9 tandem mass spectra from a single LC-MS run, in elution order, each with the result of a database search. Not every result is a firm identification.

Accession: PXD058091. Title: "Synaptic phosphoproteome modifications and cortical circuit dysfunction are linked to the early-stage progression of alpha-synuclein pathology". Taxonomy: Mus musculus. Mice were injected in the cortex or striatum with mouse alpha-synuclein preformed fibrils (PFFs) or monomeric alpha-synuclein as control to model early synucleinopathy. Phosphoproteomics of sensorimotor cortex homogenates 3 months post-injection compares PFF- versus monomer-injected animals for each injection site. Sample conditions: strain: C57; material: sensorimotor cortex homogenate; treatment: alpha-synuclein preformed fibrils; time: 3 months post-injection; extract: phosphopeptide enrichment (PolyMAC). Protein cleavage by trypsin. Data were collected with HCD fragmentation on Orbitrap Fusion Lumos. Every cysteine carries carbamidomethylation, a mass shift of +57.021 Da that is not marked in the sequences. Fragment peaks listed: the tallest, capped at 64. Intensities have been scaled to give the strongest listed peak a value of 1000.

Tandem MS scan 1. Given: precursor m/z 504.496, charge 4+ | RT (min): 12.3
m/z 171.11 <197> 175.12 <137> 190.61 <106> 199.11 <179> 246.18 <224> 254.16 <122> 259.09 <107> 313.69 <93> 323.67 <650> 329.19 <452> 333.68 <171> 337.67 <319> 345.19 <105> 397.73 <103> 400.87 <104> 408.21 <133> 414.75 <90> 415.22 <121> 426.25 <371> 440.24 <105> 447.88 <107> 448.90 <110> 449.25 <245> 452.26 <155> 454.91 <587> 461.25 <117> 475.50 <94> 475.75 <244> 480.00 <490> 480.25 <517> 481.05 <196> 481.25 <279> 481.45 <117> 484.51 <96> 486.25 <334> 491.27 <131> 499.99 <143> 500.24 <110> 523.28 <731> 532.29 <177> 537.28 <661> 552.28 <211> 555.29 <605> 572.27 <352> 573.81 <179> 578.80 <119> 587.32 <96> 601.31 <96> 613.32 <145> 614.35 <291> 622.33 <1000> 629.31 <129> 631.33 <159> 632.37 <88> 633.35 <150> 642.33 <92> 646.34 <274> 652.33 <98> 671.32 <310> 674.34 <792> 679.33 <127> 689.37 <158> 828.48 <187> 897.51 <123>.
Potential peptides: {"RPPEGHPTPRPAS(+79.97)PEPGR": "about even", "RPPEGHPT(+79.97)PRPASPEPGR": "less likely"}
Same sequence; the site is what is uncertain.
From protein: Caskin-1 (Caskin1, Q6P9K8)
Fragment annotation, taking the likeliest candidate: 175.12 -> y1, 329.19 -> y3, 555.29 -> y5, 572.27 -> y10^2, 671.32 -> y12^2, 447.88 -> y12^3, 254.16 -> b2, 480.25 -> b4, 537.28 -> b5, 674.34 -> b6, 337.67 -> b6^2, 523.28 -> y10-H3PO4^2, 573.81 -> y11-H3PO4^2, 622.33 -> y12-H3PO4^2, 452.26 -> a4, 646.34 -> a6, 480.00 -> parent-H3PO4^4, 499.99 -> parent-H2O^4, 500.24 -> parent-NH3^4, 171.11 -> int. PT-CO, 199.11 -> int. PT

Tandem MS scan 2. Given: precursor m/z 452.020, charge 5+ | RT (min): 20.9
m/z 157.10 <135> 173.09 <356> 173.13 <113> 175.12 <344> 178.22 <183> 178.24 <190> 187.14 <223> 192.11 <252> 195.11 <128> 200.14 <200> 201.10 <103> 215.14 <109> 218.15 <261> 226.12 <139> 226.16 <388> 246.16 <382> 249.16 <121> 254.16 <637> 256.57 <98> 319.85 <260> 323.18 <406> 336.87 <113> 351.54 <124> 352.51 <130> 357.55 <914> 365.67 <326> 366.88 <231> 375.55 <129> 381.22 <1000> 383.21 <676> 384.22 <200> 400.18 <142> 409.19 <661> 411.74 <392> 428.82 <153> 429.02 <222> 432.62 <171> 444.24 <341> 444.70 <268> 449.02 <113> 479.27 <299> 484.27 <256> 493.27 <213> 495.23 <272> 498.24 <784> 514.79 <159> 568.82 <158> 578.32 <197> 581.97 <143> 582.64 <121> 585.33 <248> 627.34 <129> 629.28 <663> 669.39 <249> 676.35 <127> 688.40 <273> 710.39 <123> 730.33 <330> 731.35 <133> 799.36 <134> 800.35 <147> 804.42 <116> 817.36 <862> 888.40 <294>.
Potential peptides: {"RPS(+79.97)QRSKYLATASTMDHAR": "more likely than not", "RPSQRS(+79.97)KYLATASTMDHAR": "less likely"}
Same sequence; the site is what is uncertain.
From protein: Myelin basic protein (Mbp, P04370)
Fragment annotation, taking the likeliest candidate: 175.12 -> y1, 246.16 -> y2, 383.21 -> y3, 192.11 -> y3^2, 498.24 -> y4, 629.28 -> y5, 730.33 -> y6, 365.67 -> y6^2, 817.36 -> y7, 409.19 -> y7^2, 888.40 -> y8, 444.70 -> y8^2, 495.23 -> y9^2, 254.16 -> b2, 799.36 -> y7-H2O, 400.18 -> y7-H2O^2, 323.18 -> b3-H3PO4, 411.74 -> b7-H3PO4^2, 493.27 -> b8-H3PO4^2, 585.33 -> b10-H3PO4^2, 173.09 -> int. AT

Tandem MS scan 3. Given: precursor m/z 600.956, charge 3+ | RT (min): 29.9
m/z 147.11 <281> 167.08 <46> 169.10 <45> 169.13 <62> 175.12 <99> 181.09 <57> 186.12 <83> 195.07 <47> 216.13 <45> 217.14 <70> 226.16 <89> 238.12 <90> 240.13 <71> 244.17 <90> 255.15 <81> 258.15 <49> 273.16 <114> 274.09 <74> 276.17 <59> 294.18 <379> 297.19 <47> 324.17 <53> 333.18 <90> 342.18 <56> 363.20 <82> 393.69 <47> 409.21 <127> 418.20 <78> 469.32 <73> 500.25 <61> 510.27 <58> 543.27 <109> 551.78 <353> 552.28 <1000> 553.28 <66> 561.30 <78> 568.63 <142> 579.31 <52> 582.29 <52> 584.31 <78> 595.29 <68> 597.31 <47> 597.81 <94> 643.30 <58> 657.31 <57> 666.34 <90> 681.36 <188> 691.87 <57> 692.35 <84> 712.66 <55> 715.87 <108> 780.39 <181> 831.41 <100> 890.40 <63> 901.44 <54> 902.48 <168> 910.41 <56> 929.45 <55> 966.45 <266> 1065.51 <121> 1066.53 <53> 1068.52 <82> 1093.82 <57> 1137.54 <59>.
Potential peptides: {"GSKS(+79.97)PAKVGEGGSGIDFK": "almost certain"}
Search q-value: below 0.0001 | From protein: E3 ubiquitin-protein ligase HUWE1 (Huwe1, Q7TMY8) | Residues the ladder does not order: G1-K3, P5-A6, G9-E10, G14-I15
Fragment annotation: 147.11 -> y1, 294.18 -> y2, 409.21 -> y3, 579.31 -> y5, 666.34 -> y6, 780.39 -> y8, 966.45 -> y10, 1065.51 -> y11, 597.31 -> y12^2, 681.36 -> y14^2, 273.16 -> b3, 418.20 -> b8^2, 276.17 -> y2-H2O, 561.30 -> y5-H2O, 715.87 -> y15-H3PO4^2, 255.15 -> b3-H2O, 342.18 -> b4-H3PO4, 510.27 -> b6-H3PO4, 595.29 -> parent-NH3^3, 297.19 -> int. PAK

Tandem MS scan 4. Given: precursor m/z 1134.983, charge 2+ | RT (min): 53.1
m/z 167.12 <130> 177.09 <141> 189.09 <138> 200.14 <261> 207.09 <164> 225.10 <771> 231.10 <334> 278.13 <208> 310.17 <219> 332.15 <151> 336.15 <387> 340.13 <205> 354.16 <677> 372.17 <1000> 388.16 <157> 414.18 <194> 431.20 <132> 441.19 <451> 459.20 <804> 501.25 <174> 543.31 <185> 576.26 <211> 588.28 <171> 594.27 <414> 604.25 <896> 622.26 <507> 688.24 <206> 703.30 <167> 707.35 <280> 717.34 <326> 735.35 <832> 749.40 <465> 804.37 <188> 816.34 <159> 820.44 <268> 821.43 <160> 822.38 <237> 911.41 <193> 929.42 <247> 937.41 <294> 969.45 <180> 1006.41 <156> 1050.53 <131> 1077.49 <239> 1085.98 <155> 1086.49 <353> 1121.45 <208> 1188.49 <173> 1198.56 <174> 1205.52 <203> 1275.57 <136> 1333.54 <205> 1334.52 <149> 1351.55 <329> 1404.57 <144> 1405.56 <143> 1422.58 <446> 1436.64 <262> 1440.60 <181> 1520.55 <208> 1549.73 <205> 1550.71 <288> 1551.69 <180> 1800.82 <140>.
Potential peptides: {"FSHSYLSDS(+79.97)DTEAKLTETSA": "highly likely"}
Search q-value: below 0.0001 | From protein: Unconventional myosin-XVIIIa (Myo18a, Q9JMH9) | Residues the ladder does not order: F1-H3, S9-D10, T11-E12, K14-E17, S19-A20
Fragment annotation: 177.09 -> y2, 278.13 -> y3, 749.40 -> y7, 820.44 -> y8, 1050.53 -> y10, 372.17 -> b3, 459.20 -> b4, 622.26 -> b5, 735.35 -> b6, 822.38 -> b7, 937.41 -> b8, 1520.55 -> b13, 1436.64 -> y14-H3PO4, 1549.73 -> y15-H3PO4, 354.16 -> b3-H2O, 441.19 -> b4-H2O, 604.25 -> b5-H2O, 717.34 -> b6-H2O, 804.37 -> b7-H2O, 1121.45 -> b10-H3PO4, 1351.55 -> b12-H3PO4, 1422.58 -> b13-H3PO4, 431.20 -> a4, 594.27 -> a5, 707.35 -> a6, 1085.98 -> parent-H3PO4^2, 189.09 -> int. TS, 200.14 -> int. AK, 207.09 -> int. SH-H2O, 225.10 -> int. SH, 231.10 -> int. TE, 332.15 -> int. TET, 388.16 -> int. HSY, 501.25 -> int. HSYL, 1086.49 -> parent-H3PO4^2+i

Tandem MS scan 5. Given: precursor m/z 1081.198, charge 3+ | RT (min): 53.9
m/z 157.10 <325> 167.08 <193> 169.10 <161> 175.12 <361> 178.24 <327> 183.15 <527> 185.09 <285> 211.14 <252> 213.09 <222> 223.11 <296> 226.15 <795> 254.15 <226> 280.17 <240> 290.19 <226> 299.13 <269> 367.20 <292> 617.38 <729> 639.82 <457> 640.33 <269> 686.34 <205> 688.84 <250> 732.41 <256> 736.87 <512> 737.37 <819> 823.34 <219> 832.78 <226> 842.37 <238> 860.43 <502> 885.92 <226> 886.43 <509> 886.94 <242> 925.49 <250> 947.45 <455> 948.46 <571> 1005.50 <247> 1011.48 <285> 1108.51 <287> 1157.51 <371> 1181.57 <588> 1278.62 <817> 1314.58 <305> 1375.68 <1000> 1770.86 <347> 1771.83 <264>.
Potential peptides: {"LPPSS(+79.97)PQKLADVSAPSGGPPPPHSPYSGPPSR": "about even", "LPPSSPQKLADVS(+79.97)APSGGPPPPHSPYSGPPSR": "less likely", "LPPS(+79.97)SPQKLADVSAPSGGPPPPHSPYSGPPSR": "less likely"}
Same sequence; the site is what is uncertain.
From protein: SRC kinase signaling inhibitor 1 (Srcin1, Q9QWI6)
Fragment annotation, taking the likeliest candidate: 175.12 -> y1, 860.43 -> y8, 947.45 -> y9, 1181.57 -> y11, 1278.62 -> y12, 639.82 -> y12^2, 1375.68 -> y13, 736.87 -> y14^2, 1770.86 -> y18, 885.92 -> y18^2, 211.14 -> b2, 1005.50 -> y21-H2O^2, 290.19 -> b3-H2O, 1011.48 -> b9-NH3, 183.15 -> a2, 157.10 -> int. PS-CO, 167.08 -> int. PS-H2O, 169.10 -> int. AP, 185.09 -> int. PS, 299.13 -> int. PSGG, 737.37 -> y14^2+i

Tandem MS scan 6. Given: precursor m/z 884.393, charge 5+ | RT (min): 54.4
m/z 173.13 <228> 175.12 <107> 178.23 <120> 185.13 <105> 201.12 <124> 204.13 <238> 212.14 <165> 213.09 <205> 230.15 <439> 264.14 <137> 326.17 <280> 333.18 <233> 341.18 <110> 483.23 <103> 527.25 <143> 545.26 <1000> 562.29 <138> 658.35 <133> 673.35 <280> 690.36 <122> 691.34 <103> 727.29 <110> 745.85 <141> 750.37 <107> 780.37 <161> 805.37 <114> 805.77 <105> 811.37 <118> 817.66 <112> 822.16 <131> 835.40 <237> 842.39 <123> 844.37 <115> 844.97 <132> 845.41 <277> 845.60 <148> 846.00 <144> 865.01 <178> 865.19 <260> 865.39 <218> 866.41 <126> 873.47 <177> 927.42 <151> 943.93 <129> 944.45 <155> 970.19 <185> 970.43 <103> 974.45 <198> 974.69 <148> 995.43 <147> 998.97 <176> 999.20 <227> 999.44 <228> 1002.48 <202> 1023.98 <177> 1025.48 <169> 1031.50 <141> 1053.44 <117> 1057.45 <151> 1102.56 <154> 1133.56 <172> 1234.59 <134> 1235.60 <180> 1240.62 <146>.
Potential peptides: {"VTKPDLVHQEAVDKEES(+79.97)YES(+79.97)SGEHESLTMESLKPDEGK": "less likely", "VTKPDLVHQEAVDKEES(+79.97)YESS(+79.97)GEHESLTMESLKPDEGK": "less likely", "VTKPDLVHQEAVDKEES(+79.97)YESSGEHES(+79.97)LTMESLKPDEGK": "less likely", "VTKPDLVHQEAVDKEESYES(+79.97)S(+79.97)GEHESLTMESLKPDEGK": "less likely"}
Same sequence; the site is what is uncertain.
Fragment annotation, taking the likeliest candidate: 204.13 -> y2, 333.18 -> y3, 545.26 -> y5, 673.35 -> y6, 873.47 -> y8, 1133.56 -> y10, 1234.59 -> y11, 943.93 -> y17^2, 844.37 -> y36^5, 201.12 -> b2, 995.43 -> b25^3, 527.25 -> y5-H2O, 842.39 -> y15-NH3^2, 173.13 -> a2, 326.17 -> int. PDL, 341.18 -> int. KPD, 562.29 -> int. PDLVH, 690.36 -> int. PDLVHQ, 1235.60 -> y11+i

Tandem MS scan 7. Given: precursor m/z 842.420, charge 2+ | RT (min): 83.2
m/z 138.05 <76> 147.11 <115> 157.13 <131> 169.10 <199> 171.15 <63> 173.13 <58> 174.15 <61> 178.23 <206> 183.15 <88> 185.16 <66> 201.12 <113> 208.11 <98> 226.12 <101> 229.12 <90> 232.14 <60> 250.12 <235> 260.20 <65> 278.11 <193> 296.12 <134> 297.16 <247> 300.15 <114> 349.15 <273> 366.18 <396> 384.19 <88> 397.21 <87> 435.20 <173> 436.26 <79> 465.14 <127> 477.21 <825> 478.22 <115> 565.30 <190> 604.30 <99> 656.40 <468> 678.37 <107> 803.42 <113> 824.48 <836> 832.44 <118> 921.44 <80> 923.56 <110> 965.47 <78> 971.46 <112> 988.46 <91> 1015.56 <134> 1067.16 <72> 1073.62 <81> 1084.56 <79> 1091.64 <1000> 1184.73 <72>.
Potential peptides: {"(+42.01)-SS(+79.97)PAQPAVPAPLADLK": "more likely than not", "(+42.01)-S(+79.97)SPAQPAVPAPLADLK": "less likely"}
Same sequence; the site is what is uncertain.
From protein: Aldehyde dehydrogenase 1A1 (Aldh1a1, P24549)
Fragment annotation, taking the likeliest candidate: 147.11 -> y1, 260.20 -> y2, 656.40 -> y6, 824.48 -> y8, 923.56 -> y9, 1091.64 -> y11, 465.14 -> b4, 296.12 -> b3-H3PO4, 297.16 -> int. PAQ, 300.15 -> int. LAD, 397.21 -> int. PLAD, 436.26 -> int. PAVPA, 565.30 -> int. PAPLAD

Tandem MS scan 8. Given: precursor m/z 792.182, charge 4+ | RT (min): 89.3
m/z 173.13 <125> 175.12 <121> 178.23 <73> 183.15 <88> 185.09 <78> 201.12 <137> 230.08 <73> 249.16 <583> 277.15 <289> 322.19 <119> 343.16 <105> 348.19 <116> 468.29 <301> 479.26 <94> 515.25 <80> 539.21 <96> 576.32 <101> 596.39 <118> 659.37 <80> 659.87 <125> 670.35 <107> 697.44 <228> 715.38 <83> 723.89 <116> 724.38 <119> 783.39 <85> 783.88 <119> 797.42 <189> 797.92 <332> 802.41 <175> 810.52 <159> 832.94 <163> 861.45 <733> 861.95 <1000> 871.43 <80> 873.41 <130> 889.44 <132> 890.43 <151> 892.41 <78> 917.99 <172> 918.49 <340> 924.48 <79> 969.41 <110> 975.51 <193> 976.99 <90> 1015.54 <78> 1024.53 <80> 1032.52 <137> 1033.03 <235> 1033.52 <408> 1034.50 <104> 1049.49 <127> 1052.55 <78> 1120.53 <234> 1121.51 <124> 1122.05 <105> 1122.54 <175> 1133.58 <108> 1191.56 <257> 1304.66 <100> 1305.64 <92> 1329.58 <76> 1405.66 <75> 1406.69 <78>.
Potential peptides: {"IGILHENFQTLKVEDNFEDIITKPPVR": "highly likely"}
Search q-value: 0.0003 | From protein: Cytoplasmic dynein 1 light intermediate chain 1 (Dync1li1, Q8R1Q8) | Residues the ladder does not order: I1-F8, T10-D19, P24-V26
Fragment annotation: 175.12 -> y1, 468.29 -> y4, 596.39 -> y5, 697.44 -> y6, 810.52 -> y7, 924.48 -> b8, 1052.55 -> b9, 1122.05 -> b19^2

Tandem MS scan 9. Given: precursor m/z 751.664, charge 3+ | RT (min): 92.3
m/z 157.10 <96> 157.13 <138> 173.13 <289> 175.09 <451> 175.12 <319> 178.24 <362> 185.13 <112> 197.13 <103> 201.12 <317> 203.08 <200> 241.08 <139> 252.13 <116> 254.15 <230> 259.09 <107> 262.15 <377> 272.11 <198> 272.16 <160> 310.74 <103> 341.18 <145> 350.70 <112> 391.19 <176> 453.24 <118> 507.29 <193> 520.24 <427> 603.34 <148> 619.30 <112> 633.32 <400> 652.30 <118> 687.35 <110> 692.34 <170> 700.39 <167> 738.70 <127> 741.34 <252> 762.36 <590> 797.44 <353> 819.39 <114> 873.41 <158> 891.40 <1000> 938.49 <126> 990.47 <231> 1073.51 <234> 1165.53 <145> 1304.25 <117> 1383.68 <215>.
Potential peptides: {"AMSIAS(+79.97)ILTNT(+79.97)VEELEESR": "less likely", "AMSIAS(+79.97)ILT(+79.97)NTVEELEESR": "less likely", "AMS(+79.97)IAS(+79.97)ILTNTVEELEESR": "less likely", "AMS(+79.97)IASILT(+79.97)NTVEELEESR": "less likely"}
Same sequence; the site is what is uncertain.
Fragment annotation, taking the likeliest candidate: 175.12 -> y1, 262.15 -> y2, 391.19 -> y3, 520.24 -> y4, 633.32 -> y5, 762.36 -> y6, 891.40 -> y7, 990.47 -> y8, 203.08 -> b2, 1073.51 -> y9-H3PO4, 272.11 -> b3-H2O, 1165.53 -> b11-H3PO4, 175.09 -> a2, 157.13 -> int. IA-CO, 173.13 -> int. SI-CO, 185.13 -> int. IA, 201.12 -> int. SI, 241.08 -> int. EE-H2O, 254.15 -> int. SIA-H2O, 259.09 -> int. EE, 272.16 -> int. SIA